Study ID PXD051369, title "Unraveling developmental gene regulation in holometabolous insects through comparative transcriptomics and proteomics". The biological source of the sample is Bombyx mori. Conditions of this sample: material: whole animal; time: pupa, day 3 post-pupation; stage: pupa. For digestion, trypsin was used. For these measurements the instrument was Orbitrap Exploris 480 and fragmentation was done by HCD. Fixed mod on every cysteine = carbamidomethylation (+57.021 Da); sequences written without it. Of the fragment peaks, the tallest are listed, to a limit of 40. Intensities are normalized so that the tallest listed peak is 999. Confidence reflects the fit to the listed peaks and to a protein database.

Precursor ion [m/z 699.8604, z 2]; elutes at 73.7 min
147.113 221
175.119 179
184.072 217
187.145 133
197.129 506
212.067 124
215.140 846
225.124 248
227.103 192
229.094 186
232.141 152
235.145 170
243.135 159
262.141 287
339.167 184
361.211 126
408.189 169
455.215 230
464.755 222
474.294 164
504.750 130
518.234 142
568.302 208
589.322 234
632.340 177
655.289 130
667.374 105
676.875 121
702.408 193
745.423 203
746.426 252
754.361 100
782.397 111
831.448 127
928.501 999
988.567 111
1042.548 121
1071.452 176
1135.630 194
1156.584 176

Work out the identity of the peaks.
y1 at 147.11, y2 at 262.14, y3 at 361.21, y4 at 474.29, y5 at 589.32, y6 at 702.41, y7 at 831.45, y8 at 928.50, y8²⁺ at 464.76, y9 at 1042.55, y10 at 1156.58, b2 at 243.14, b2-H2O at 225.12, b3-H2O at 339.17, a2 at 215.14, int(PE) at 227.10, int(NN) at 229.09, int(PEID) at 455.22, int(PEIDL) at 568.30, int(PEIDLV) at 667.37

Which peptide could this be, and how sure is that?
EINNPEIDLVDK
Assignment confidence: 0.99